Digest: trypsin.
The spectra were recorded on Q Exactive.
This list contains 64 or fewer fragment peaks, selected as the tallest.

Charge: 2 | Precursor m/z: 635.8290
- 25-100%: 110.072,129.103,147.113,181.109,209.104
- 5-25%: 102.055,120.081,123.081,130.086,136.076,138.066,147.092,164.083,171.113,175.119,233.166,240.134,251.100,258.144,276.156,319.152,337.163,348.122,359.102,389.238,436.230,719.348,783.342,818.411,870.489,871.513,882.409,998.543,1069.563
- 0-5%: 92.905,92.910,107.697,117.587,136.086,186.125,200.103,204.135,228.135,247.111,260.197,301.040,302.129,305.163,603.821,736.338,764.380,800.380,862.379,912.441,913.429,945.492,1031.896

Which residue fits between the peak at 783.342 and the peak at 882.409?
The gap amounts to 99.067; the matching residue is valine (V) at residue mass 99.068.

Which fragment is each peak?
147.113: y1 +K; 276.156: y2 +E; 389.238: y3 +L; 764.380: y6 +EM(ox)V; 209.104: b2 +HA; 337.163: b3 +Q; 436.230: b4 +V; 783.342: b7 +AEM(ox); 882.409: b8 +V; 129.103: y1-H2O; 130.086: y1-NH3; 258.144: y2-H2O; 870.489: y8-CH4SO; 319.152: b3-H2O; 719.348: b7-CH4SO; 818.411: b8-CH4SO; 181.109: a2; 171.113: int(VA); 200.103: int(AQ); 228.135: int(QV); 247.111: int(M(ox)V); 348.122: int(AEM(ox)); 102.055: immonium E; 110.072: immonium H

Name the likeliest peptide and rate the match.
HAQVAEM(ox)VLEK, 0.99

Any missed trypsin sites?
No.